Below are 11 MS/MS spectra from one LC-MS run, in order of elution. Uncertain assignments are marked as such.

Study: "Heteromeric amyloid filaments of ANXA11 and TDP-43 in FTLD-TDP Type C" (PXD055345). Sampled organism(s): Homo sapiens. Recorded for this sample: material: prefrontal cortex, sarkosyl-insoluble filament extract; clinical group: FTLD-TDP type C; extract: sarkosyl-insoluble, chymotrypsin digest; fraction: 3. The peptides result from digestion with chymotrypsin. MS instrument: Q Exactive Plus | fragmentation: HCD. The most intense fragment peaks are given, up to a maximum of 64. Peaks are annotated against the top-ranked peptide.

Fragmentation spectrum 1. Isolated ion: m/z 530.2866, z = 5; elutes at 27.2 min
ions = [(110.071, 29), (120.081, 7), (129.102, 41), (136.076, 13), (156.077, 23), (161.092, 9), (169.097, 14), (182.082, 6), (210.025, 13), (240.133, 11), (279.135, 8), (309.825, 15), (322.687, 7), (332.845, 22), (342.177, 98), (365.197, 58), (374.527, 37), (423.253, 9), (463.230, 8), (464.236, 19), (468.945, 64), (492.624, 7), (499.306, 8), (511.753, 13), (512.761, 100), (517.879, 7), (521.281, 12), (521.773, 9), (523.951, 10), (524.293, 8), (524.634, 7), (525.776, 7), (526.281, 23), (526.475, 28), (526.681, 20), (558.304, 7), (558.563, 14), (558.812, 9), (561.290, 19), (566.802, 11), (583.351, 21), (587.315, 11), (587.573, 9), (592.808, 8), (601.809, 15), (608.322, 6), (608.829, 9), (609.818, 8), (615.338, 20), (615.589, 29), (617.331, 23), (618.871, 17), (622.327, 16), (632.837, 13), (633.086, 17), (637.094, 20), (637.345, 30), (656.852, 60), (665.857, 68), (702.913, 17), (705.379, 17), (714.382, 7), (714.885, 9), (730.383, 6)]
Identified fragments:
y7 2+: 423.253
y10 2+: 566.802
y11 2+: 617.331
y12 2+: 665.857
y13 2+: 714.382
b8 2+: 464.236
b8 3+: 309.825
b9 2+: 512.761
b9 3+: 342.177
b10 2+: 561.290
b10 3+: 374.527
b11 2+: 609.818
y1-H2O: 129.102
y11-H2O 2+: 608.322
y12-H2O 2+: 656.852
y13-H2O 2+: 705.379
prec-H2O 5+: 526.281
prec-NH3 5+: 526.475
int. PPPPPT: 587.315
y11-H2O 2+ M+1: 608.829
y13 2+ M+1: 714.885
Best candidate: VDDLDRRGPPPPPTASEPTRRSTK with an M+2 precursor, probability 90%
Mods: none | Share of listed intensity explained: 48% | Bond coverage: 8 of 23 | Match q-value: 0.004 | Order taken from the database: V1-G8, A15-E17, P18-K24

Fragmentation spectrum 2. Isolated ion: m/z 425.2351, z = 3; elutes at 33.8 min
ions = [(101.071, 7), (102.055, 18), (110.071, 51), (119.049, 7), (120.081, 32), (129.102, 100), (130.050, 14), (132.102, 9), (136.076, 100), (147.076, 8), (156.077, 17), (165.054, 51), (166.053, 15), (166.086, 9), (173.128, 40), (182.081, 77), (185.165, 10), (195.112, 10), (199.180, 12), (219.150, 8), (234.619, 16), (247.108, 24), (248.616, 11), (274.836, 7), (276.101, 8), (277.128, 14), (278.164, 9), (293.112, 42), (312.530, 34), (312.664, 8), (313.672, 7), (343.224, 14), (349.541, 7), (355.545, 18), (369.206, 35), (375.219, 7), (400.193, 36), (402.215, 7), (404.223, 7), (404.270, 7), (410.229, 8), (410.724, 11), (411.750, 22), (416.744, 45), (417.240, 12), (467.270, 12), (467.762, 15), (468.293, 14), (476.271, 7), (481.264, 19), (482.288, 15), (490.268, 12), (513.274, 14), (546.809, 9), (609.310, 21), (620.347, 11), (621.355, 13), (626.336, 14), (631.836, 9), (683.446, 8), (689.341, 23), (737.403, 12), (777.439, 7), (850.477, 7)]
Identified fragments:
y1: 182.081
b5: 609.310
b6: 737.403
b6 2+: 369.206
b7: 850.477
b8 2+: 482.288
b9 2+: 546.809
y2-H2O: 293.112
b7-H2O 2+: 416.744
b7-NH3 2+: 417.240
immonium E: 102.055
immonium H: 110.071
immonium Y: 136.076
Best candidate: HR(+28.03)GTEKLIEY, probability 80%

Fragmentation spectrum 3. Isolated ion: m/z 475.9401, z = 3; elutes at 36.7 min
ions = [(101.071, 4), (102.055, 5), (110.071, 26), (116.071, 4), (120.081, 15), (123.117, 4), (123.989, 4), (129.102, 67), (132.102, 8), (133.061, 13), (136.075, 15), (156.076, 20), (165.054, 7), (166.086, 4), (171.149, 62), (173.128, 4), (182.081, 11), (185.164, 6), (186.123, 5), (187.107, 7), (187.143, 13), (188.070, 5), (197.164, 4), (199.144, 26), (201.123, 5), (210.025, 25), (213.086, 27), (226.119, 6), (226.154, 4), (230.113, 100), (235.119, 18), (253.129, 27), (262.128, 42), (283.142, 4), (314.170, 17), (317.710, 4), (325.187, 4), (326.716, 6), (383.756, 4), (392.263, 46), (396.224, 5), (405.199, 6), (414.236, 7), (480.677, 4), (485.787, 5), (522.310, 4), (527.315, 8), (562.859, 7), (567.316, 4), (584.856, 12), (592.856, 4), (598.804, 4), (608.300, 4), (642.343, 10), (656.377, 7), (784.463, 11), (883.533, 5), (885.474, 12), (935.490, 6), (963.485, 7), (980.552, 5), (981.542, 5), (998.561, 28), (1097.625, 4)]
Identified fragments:
y1: 133.061
y2: 230.113
y9: 885.474
b2: 199.144
b3: 314.170
y2-NH3: 213.086
y3-H2O: 325.187
a2: 171.149
Best candidate: VVDVKNGKGSVLPN, probability 90%
Mods: none | Share of listed intensity explained: 31% | Bond coverage: 5 of 13 | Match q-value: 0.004 | Order taken from the database: V4-K5, N6-L12

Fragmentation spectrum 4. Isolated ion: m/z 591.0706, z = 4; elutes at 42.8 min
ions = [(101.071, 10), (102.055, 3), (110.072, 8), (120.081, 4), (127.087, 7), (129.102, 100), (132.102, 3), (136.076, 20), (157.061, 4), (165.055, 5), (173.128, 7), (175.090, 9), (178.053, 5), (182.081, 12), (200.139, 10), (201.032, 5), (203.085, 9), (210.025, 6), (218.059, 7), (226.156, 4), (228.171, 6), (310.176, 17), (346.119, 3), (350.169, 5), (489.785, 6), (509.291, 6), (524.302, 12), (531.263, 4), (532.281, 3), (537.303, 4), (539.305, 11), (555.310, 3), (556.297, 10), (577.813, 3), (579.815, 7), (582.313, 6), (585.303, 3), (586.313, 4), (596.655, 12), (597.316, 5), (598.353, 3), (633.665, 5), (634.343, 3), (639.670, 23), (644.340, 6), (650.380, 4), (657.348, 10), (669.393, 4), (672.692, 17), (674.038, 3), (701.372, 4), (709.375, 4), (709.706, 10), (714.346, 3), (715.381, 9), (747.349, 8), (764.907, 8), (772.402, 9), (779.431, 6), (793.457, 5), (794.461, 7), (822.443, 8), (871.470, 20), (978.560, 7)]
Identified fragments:
y7: 822.443
y9 2+: 524.302
b12 2+: 657.348
prec-H2O 4+: 586.313
immonium Q: 101.071
immonium F: 120.081
Best candidate: KLQASNVTNKNDPKSINSRVF with an M+1 precursor, probability 35%; KLQASNVTN(+0.98)KNDPKSINSRVF, probability 5%; KLQASNVTNKN(+0.98)DPKSINSRVF, probability 5%; KLQASN(+0.98)VTNKNDPKSINSRVF, probability 5%
Either deamidation, or the instrument picked a heavier isotope.

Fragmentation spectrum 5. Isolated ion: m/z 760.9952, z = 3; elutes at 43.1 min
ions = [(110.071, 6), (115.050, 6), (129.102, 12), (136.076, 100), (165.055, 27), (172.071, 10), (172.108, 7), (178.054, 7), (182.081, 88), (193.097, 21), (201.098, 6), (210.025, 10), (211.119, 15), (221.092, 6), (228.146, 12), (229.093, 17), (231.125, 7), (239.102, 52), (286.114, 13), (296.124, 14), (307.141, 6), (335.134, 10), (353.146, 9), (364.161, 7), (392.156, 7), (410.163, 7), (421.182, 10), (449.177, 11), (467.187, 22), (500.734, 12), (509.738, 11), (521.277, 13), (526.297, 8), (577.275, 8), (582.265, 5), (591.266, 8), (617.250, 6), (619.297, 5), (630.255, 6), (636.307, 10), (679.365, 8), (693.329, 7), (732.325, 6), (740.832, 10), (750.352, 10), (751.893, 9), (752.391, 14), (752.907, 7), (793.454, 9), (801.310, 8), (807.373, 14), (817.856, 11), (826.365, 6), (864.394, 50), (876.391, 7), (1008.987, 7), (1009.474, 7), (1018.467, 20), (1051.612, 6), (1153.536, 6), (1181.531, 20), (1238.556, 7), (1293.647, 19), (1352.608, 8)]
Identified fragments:
y1: 182.081
y2: 239.102
y3: 296.124
y4: 353.146
y5: 410.163
y6: 467.187
y7: 630.255
y10: 801.310
b6: 636.307
b7: 693.329
b8: 750.352
b9: 807.373
b10: 864.394
b12: 1018.467
b12 2+: 509.738
b13: 1181.531
b13 2+: 591.266
b14: 1238.556
b15: 1352.608
b16 2+: 740.832
b19 2+: 826.365
y2-H2O: 221.092
y4-H2O: 335.134
b12-H2O 2+: 500.734
b13-H2O 2+: 582.265
b16-NH3 2+: 732.325
b19-NH3 2+: 817.856
a13: 1153.536
int. GG: 115.050
int. GN: 172.071
int. GGGG: 229.093
int. GYGN: 392.156
immonium Y: 136.076
Best candidate: SSR(+28.03)GGYGGGGPGYGNQGGGYGGGGGY, probability 80%

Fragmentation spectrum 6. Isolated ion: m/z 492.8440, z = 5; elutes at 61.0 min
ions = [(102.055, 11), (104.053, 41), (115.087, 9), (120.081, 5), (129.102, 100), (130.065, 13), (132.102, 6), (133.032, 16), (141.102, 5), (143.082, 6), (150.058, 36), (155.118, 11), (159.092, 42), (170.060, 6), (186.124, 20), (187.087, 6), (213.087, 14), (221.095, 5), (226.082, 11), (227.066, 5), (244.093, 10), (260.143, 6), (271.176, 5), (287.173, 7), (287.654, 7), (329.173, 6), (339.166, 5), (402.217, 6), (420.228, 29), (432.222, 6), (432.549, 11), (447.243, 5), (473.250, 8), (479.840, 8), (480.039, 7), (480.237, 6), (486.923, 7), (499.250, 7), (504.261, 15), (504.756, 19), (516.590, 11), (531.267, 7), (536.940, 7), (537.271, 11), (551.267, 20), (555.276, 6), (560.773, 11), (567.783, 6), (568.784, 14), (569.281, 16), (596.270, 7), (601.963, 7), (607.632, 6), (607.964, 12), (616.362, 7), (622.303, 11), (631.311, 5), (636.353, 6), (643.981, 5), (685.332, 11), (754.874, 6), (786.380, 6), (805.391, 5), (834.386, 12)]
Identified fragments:
y1: 150.058
y2: 221.095
y4: 420.228
y5: 551.267
y6: 622.303
y8: 834.386
y11 2+: 560.773
b2: 244.093
y4-H2O: 402.217
b2-H2O: 226.082
b2-NH3: 227.066
b3-H2O: 339.166
b8-NH3 2+: 447.243
b9-H2O 2+: 504.261
b9-NH3 2+: 504.756
b10-H2O 2+: 568.784
b13-NH3 2+: 754.874
b14-NH3 2+: 805.391
int. AA-CO: 115.087
int. AA: 143.082
int. GK: 186.124
int. PD: 213.087
int. MK: 260.143
int. KAA: 271.176
int. GKT: 287.173
int. WGKT: 473.250
immonium E: 102.055
immonium M: 104.053
immonium W: 159.092
b10-H2O 2+ M+1: 569.281
Best candidate: QDIKKPAEDEWGKTPDAMKAAM, probability 90%
Mods: none | Share of listed intensity explained: 54% | Bond coverage: 8 of 21 | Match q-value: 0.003 | Order taken from the database: Q1-D2, I3-W11, G12-T14, P15-D16, K19-A20

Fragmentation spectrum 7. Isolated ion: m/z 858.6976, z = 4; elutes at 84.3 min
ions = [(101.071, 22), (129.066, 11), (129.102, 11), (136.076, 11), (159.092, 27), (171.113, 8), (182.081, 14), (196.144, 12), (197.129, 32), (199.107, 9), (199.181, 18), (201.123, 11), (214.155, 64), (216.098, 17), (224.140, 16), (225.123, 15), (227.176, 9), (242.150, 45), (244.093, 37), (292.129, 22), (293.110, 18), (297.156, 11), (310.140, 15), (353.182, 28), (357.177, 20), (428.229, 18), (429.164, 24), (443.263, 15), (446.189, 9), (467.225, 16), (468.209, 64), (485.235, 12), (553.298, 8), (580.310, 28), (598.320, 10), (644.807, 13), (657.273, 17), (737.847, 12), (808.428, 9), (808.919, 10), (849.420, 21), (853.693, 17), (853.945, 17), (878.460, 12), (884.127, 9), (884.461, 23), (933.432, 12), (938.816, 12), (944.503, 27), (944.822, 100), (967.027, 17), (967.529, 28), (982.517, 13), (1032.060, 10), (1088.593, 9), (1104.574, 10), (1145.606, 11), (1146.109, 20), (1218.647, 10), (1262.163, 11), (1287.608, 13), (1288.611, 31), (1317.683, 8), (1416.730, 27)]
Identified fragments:
y1: 182.081
y2: 310.140
y16 2+: 967.027
y19 2+: 1145.606
y22 3+: 878.460
b2: 242.150
b4: 485.235
b5: 598.320
y2-H2O: 292.129
y2-NH3: 293.110
b2-H2O: 224.140
b2-NH3: 225.123
b3-NH3: 353.182
b4-H2O: 467.225
b4-NH3: 468.209
b5-H2O: 580.310
a1: 101.071
a2: 214.155
prec-NH3 4+: 853.693
int. IQD: 357.177
int. PTDD: 429.164
int. PTDDID: 657.273
immonium Y: 136.076
prec-NH3 4+ M+1: 853.945
y16 2+ M+1: 967.529
y19 2+ M+1: 1146.109
Best candidate: QIQDIPTDDIDLEPEKRENKSKVINLSQY with an M+3 precursor, probability 70%; QIQDIPTDDIDLEPEKREN(+0.98)KSKVINLSQY with an M+2 precursor, probability 10%; QIQDIPTDDIDLEPEKRENKSKVIN(+0.98)LSQY with an M+2 precursor, probability 10%
Either deamidation, or the instrument picked a heavier isotope.

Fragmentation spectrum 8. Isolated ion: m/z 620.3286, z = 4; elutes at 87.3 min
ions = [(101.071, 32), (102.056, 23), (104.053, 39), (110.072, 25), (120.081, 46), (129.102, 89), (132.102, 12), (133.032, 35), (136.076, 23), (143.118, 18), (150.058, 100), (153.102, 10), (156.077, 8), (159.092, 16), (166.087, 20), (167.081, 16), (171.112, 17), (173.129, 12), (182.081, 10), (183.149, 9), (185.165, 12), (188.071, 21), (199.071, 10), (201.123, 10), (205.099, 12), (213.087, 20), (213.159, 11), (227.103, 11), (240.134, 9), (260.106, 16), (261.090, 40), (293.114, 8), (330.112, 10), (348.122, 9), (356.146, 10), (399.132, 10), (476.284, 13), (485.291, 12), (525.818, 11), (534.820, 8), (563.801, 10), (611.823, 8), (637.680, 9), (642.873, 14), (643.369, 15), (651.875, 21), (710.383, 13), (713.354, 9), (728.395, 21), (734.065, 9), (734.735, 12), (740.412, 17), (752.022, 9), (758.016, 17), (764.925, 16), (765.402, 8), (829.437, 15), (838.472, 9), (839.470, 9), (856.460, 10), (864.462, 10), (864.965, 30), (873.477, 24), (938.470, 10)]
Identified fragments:
y1: 150.058
b8: 728.395
b10 2+: 485.291
b11 2+: 534.820
b13 2+: 651.875
b15 2+: 764.925
b16 2+: 829.437
b17 2+: 864.965
y2-H2O: 260.106
y2-NH3: 261.090
y3-NH3: 348.122
b2-H2O: 199.071
b8-H2O: 710.383
b9-H2O: 838.472
b9-NH3: 839.470
b10-H2O 2+: 476.284
b11-H2O 2+: 525.818
b13-H2O 2+: 642.873
a1: 102.056
int. GL-CO: 143.118
int. GL: 171.112
int. IV-CO: 185.165
int. IV: 213.159
int. PE: 227.103
int. PEE: 356.146
immonium Q: 101.071
immonium M: 104.053
immonium F: 120.081
b13-H2O 2+ M+1: 643.369
Best candidate: ESGLKGGVKIVFSPEEAKAVSSQM, probability 90%
Mods: none | Share of listed intensity explained: 52% | Bond coverage: 8 of 23 | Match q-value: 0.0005 | Order taken from the database: E1-V8, K9-I10, F12-S13, P14-E15, K18-Q23

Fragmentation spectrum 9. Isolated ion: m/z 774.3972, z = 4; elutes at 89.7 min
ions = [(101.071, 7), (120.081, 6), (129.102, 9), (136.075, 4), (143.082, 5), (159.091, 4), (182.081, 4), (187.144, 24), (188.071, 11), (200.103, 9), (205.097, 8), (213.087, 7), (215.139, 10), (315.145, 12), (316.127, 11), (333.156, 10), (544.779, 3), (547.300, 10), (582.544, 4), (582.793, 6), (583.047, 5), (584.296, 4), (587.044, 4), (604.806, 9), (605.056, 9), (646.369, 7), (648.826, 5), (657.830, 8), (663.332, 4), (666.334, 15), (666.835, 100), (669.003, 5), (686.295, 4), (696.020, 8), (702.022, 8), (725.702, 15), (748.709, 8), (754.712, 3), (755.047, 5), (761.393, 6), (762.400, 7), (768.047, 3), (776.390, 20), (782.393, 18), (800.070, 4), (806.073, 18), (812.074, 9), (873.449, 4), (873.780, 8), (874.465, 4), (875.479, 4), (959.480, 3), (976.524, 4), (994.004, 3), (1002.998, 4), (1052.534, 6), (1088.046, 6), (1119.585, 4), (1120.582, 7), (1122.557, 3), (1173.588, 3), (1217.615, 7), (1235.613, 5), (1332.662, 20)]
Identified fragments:
y1: 205.097
y2: 333.156
b8: 874.465
b19 2+: 959.480
b20 2+: 1002.998
b20 3+: 669.003
b21 2+: 1052.534
b21 3+: 702.022
b22 2+: 1088.046
b22 3+: 725.702
b23 3+: 754.712
b25 2+: 1217.615
b25 3+: 812.074
b27 3+: 873.449
y2-H2O: 315.145
y2-NH3: 316.127
b3-H2O 2+: 120.081
b20-H2O 2+: 994.004
b23-H2O 2+: 1122.557
b24-NH3 2+: 1173.588
immonium Q: 101.071
immonium W: 159.091
b23 3+ M+1: 755.047
b27 3+ M+1: 873.780
Best candidate: AKGSKRDMASNEGSRISAASVASTAIAAAQW with an M+2 precursor, probability 90%
Mods: none | Share of listed intensity explained: 27% | Bond coverage: 10 of 30 | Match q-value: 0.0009 | Order taken from the database: A1-M8, A9-A19, T24-A25, I26-A27

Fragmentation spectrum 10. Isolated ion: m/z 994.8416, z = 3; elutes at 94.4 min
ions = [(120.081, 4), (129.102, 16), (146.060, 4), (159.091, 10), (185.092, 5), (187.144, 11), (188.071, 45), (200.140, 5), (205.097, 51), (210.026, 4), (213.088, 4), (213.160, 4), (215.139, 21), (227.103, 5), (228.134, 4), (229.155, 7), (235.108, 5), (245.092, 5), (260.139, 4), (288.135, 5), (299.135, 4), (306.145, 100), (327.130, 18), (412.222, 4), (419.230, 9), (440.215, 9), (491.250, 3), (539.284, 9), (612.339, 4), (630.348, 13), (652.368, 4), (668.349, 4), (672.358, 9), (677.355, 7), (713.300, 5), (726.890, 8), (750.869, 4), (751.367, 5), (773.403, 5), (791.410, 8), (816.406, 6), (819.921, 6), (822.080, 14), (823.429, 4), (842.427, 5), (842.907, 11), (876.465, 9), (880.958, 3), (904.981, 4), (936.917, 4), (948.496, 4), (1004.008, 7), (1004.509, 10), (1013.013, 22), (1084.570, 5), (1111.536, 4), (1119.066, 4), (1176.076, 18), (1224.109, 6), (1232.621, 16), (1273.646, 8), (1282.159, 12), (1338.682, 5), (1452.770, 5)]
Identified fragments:
y1: 205.097
y2: 306.145
y3: 419.230
b2: 215.139
b6: 630.348
b8: 842.427
b10: 1084.570
b13 2+: 677.355
b14: 1452.770
b14 2+: 726.890
b15 2+: 791.410
b16 2+: 819.921
b17 2+: 876.465
b18 2+: 904.981
b19 2+: 948.496
b20 2+: 1013.013
b23 2+: 1176.076
b24 2+: 1232.621
b25 2+: 1282.159
b26 2+: 1338.682
y2-H2O: 288.135
b6-H2O: 612.339
b13-H2O 2+: 668.349
b20-H2O 2+: 1004.008
b20-NH3 2+: 1004.509
b24-NH3 2+: 1224.109
b25-NH3 2+: 1273.646
a2: 187.144
int. PD-CO: 185.092
int. KA: 200.140
int. PD: 213.088
int. LV: 213.160
int. EP: 227.103
int. NL: 228.134
int. PDN: 327.130
int. PDNL: 440.215
int. PDNLV: 539.284
int. PDNLVI: 652.368
immonium W: 159.091
Best candidate: LTKASEPDKNPTAVEGLGSEPDNLVITW with an M+1 precursor, probability 99%
Mods: none | Share of listed intensity explained: 71% | Bond coverage: 17 of 27 | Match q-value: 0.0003 | Order taken from the database: L1-T2, K3-E6, P7-D8, K9-N10, P11-A13, P21-N23

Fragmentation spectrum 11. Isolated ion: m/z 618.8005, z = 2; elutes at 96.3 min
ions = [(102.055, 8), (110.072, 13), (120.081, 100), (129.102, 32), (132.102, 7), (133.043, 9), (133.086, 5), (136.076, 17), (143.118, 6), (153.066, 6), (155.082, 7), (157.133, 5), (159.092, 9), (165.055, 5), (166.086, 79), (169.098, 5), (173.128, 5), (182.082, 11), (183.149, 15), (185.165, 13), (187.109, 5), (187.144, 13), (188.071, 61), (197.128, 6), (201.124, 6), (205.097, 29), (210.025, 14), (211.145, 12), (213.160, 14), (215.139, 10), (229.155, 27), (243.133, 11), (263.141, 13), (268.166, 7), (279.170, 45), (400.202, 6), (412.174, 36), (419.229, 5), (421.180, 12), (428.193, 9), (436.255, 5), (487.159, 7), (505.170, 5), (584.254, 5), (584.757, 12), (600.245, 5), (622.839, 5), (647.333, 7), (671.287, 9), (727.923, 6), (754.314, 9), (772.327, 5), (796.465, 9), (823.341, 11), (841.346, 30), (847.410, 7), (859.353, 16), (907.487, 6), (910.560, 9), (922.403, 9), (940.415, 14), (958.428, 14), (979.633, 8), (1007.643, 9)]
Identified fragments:
y1: 166.086
y2: 279.170
b2: 155.082
b3: 268.166
b4: 428.193
b6: 600.245
b7: 671.287
b8: 772.327
b9: 859.353
b10: 958.428
b8-H2O: 754.314
b9-H2O: 841.346
b10-H2O: 940.415
a4: 400.202
immonium F: 120.081
immonium C(cam): 133.043
Best candidate: GPLC(+57.02)N(+0.98)GATSVLF, probability 95%
Mods: carbamidomethylation on C4 and deamidation on N5 | Share of listed intensity explained: 40% | Bond coverage: 9 of 11 | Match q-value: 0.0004 | Order taken from the database: G1-P2, N5-G6